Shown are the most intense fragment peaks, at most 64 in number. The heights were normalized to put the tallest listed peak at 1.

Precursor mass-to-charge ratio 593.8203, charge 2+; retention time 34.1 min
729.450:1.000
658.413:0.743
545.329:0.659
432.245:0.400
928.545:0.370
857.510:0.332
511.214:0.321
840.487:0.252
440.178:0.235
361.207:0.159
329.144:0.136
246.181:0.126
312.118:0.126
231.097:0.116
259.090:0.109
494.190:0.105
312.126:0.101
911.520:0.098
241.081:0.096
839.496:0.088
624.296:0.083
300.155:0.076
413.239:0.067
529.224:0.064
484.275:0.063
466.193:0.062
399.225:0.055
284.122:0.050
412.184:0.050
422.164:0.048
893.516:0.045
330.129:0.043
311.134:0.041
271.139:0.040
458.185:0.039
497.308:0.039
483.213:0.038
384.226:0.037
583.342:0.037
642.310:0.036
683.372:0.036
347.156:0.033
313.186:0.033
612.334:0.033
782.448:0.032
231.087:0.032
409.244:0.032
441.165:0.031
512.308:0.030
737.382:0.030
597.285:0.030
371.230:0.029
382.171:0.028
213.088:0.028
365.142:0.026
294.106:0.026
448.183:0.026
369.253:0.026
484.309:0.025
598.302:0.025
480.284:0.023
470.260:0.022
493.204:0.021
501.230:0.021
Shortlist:
1) EEAQALLADVK	99%
Calculated monoisotopic mass: 1185.6241 Da
Precursor mass error: +1.6 ppm
Bonds covered: 8 of 10
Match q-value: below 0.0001
Organism: Caulobacter vibrioides
Measured neutral mass: 1185.626 Da
Residues the ladder does not order: V10-K11
Fragment ions: y2+ at 246.181, y3+ at 361.207, y4+ at 432.245, y5+ at 545.329, y6+ at 658.413, y7+ at 729.450, y8+ at 857.510, y9+ at 928.545, b2+ at 259.090, b3+ at 330.129, b4+ at 458.185, b5+ at 529.224, b6+ at 642.310, y8-H2O+ at 839.496, y8-NH3+ at 840.487, y9-NH3+ at 911.520, b2-H2O+ at 241.081, b3-H2O+ at 312.118, b4-H2O+ at 440.178, b4-NH3+ at 441.165, b5-H2O+ at 511.214, b6-H2O+ at 624.296, b7-H2O+ at 737.382, a2+ at 231.097, a5+ at 501.230, internal AQA at 271.139, internal LAD at 300.155, internal EAQ-H2O at 311.134, internal QAL at 313.186, internal EAQ at 329.144, internal AQAL at 384.226, internal LADV at 399.225, internal LLAD at 413.239

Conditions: The analysed material came from Caulobacter vibrioides NA1000. The sample: strain: NA1000; material: whole cells. Peptides were generated by digestion with trypsin. For these measurements the instrument was timsTOF Pro.